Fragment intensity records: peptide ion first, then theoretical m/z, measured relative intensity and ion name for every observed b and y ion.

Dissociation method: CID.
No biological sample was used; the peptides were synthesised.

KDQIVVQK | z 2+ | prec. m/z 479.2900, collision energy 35
147.113|9 (y1)
244.129|14 (b2)
275.171|9 (y2)
293.700|3 (y5^2)
342.208|11 (b6^2)
357.729|6 (y6^2)
372.188|11 (b3)
374.240|26 (y3)
406.237|14 (b7^2)
415.243|17 (y7^2)
473.308|100 (y4)
485.272|3 (b4)
584.340|29 (b5)
586.392|17 (y5)
683.409|31 (b6)
714.451|26 (y6)
811.467|26 (b7)
829.478|66 (y7)

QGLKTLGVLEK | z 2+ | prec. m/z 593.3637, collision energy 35
389.239|33 (y3)
545.329|33 (y5)
759.461|100 (y7)
797.488|67 (b8)

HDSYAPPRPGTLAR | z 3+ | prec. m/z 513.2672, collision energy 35
175.119|2 (y1)
246.156|1 (y2)
253.093|25 (b2)
340.125|2 (b3)
462.720|7 (b8^2)
482.788|23 (y9^2)
503.188|5 (b4)
518.307|5 (y10^2)
574.226|7 (b5)
599.838|13 (y11^2)
614.362|10 (y6)
643.354|65 (y12^2)
646.823|2 (b12^2)
671.278|2 (b6)
682.341|5 (b13^2)
700.868|100 (y13^2)

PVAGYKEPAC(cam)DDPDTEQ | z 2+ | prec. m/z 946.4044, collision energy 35
325.187|1 (b4)
377.167|4 (y3)
488.250|8 (b5)
589.246|71 (y5)
616.345|15 (b6)
652.285|4 (b12^2)
702.783|2 (y12^2)
704.273|18 (y6)
745.388|37 (b7)
758.325|8 (b14^2)
784.315|3 (y13^2)
808.849|12 (b15^2)
812.825|4 (y14^2)
819.300|7 (y7)
842.441|4 (b8)
848.344|24 (y15^2)
873.370|100 (b16^2)
897.878|2 (y16^2)
913.478|19 (b9)
979.331|10 (y8)
1050.368|2 (y9)
1073.508|13 (b10)
1147.421|48 (y10)
1188.535|29 (b11)
1276.463|12 (y11)
1303.562|97 (b12)
1400.615|1 (b13)
1404.558|12 (y12)
1515.642|14 (b14)
1567.622|2 (y13)
1616.690|6 (b15)
1624.643|6 (y14)
1695.680|3 (y15)
1745.732|3 (b16)

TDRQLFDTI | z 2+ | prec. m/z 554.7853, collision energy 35
217.082|9 (b2)
233.150|15 (y2)
348.177|9 (y3)
373.183|4 (b3)
438.714|6 (b7^2)
489.238|100 (b8^2)
495.245|13 (y4)
501.242|6 (b4)
608.329|3 (y5)
614.326|37 (b5)
736.388|2 (y6)
761.394|49 (b6)
876.421|34 (b7)
892.489|3 (y7)
977.469|15 (b8)

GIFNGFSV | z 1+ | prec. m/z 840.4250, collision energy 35
409.208|3 (y4)
432.224|14 (b4)
489.246|34 (b5)
523.251|41 (y5)
636.314|83 (b6)
670.320|100 (y6)
723.346|79 (b7)

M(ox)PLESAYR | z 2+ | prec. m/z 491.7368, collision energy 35
175.119|9 (y1)
245.095|34 (b2)
248.629|1 (y4^2)
338.182|12 (y2)
358.180|37 (b3)
369.693|8 (y6^2)
409.219|29 (y3)
418.219|24 (y7^2)
487.222|2 (b4)
496.251|27 (y4)
574.254|3 (b5)
625.294|100 (y5)
645.291|2 (b6)
738.378|65 (y6)
808.355|3 (b7)
835.431|17 (y7)

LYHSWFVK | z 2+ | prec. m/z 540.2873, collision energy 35
246.181|2 (y2)
277.155|5 (b2)
393.250|23 (y3)
402.214|100 (y6^2)
414.214|18 (b3)
467.235|1 (b7^2)
483.745|26 (y7^2)
501.246|5 (b4)
579.329|6 (y4)
666.361|33 (y5)
687.325|2 (b5)
803.420|49 (y6)
834.393|4 (b6)
933.462|11 (b7)
966.483|2 (y7)

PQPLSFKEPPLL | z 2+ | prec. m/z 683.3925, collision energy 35
226.119|20 (b2)
342.239|2 (y3)
436.255|4 (b4)
439.292|16 (y4)
523.287|2 (b5)
561.303|2 (b10^2)
570.837|17 (y10^2)
617.845|15 (b11^2)
670.356|2 (b6)
696.429|3 (y6)
798.451|2 (b7)
843.497|7 (y7)
927.493|9 (b8)
930.529|10 (y8)
1024.546|2 (b9)
1043.614|2 (y9)
1140.666|100 (y10)

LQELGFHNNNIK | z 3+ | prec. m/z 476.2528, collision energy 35
242.150|14 (b2)
370.196|4 (y6^2)
371.193|3 (b3)
413.216|1 (b7^2)
470.238|19 (b8^2)
528.783|13 (y9^2)
584.281|16 (b10^2)
593.304|100 (y10^2)
602.326|2 (y5)
640.823|1 (b11^2)
657.333|18 (y11^2)

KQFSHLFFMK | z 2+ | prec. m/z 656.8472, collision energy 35
257.161|6 (b2)
278.153|4 (y2)
314.664|3 (b5^2)
343.191|4 (y5^2)
371.206|3 (b6^2)
404.229|5 (b3)
411.720|8 (y6^2)
425.222|14 (y3)
444.740|8 (b7^2)
455.236|9 (y7^2)
491.261|4 (b4)
518.274|18 (b8^2)
528.770|14 (y8^2)
572.290|29 (y4)
583.794|100 (b9^2)
592.800|50 (y9^2)
628.320|76 (b5)
685.374|18 (y5)
741.404|13 (b6)
822.433|9 (y6)
888.473|15 (b7)
909.465|22 (y7)
1035.541|17 (b8)
1056.534|47 (y8)
1166.582|22 (b9)
1184.592|29 (y9)

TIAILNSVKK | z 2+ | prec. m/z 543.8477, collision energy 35
215.139|33 (b2)
275.208|3 (y2)
286.176|24 (b3)
344.721|2 (y6^2)
374.276|2 (y3)
399.260|9 (b4)
401.263|3 (y7^2)
436.782|92 (y8^2)
461.308|12 (y4)
493.324|7 (y9^2)
512.344|4 (b5)
575.351|23 (y5)
626.387|2 (b6)
688.435|53 (y6)
801.519|29 (y7)
812.488|2 (b8)
872.556|100 (y8)
940.583|3 (b9)